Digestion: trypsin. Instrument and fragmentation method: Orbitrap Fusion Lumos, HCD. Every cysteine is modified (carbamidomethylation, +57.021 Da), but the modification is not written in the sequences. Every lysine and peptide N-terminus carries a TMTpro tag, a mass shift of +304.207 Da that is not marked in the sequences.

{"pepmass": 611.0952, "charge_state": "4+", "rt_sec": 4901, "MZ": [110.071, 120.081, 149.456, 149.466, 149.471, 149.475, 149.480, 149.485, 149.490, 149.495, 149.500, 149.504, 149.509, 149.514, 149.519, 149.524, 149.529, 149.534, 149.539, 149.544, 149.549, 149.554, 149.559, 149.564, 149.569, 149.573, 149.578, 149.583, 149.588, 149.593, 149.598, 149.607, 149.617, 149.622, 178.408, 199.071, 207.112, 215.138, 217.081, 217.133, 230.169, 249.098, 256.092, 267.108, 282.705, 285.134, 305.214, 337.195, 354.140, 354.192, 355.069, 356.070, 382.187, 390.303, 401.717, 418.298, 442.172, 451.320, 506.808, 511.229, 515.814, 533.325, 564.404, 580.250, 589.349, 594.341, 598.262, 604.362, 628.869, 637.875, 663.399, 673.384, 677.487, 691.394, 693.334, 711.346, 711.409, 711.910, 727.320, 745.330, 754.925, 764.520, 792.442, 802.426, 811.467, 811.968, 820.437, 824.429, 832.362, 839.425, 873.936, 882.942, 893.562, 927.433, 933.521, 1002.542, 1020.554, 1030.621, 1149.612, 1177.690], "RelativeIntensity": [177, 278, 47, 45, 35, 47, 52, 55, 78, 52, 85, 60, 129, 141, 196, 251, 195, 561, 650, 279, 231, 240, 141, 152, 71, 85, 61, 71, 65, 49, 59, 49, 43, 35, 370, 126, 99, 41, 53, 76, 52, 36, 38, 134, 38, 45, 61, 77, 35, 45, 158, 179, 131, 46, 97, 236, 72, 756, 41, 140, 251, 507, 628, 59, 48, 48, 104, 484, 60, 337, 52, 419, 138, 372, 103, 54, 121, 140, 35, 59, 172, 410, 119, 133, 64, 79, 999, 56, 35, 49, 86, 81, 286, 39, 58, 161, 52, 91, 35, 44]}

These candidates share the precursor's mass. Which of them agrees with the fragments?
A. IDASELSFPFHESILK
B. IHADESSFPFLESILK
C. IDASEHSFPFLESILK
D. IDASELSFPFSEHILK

Answer: A

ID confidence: 99%
Identified fragments: 110.071 -> Imm-H, 120.081 -> Imm-F, 199.071 -> SE-H2O internal, 217.081 -> SE internal, 249.098 -> HE-H2O internal, 267.108 -> HE internal, 282.705 -> y_2 2+, 285.134 -> FH internal, 305.214 -> whole tag, 354.140 -> HES internal, 382.187 -> PFH internal, 390.303 -> a_1, 418.298 -> b_1, 451.320 -> y_1, 506.808 -> y_6-H2O 2+, 511.229 -> PFHE internal, 515.814 -> y_6 2+, 533.325 -> b_2, 564.404 -> y_2, 589.349 -> y_7 2+, 598.262 -> PFHES internal, 604.362 -> b_3, 628.869 -> y_8-H2O 2+, 637.875 -> y_8 2+, 663.399 -> a_4, 673.384 -> b_4-H2O, 677.487 -> y_3, 691.394 -> b_4, 711.346 -> PFHESI internal, 711.409 -> y_9 2+, 711.910 -> y_9 2+ 13C, 754.925 -> y_10 2+, 764.520 -> y_4, 792.442 -> a_5, 802.426 -> b_5-H2O, 811.467 -> y_11 2+, 811.968 -> y_11 2+ 13C, 820.437 -> b_5, 839.425 -> b_12 2+, 873.936 -> b_13-H2O 2+, 882.942 -> b_13 2+, 893.562 -> y_5, 933.521 -> b_6, 1002.542 -> b_7-H2O, 1020.554 -> b_7, 1030.621 -> y_6, 1149.612 -> b_8-H2O, 1177.690 -> y_7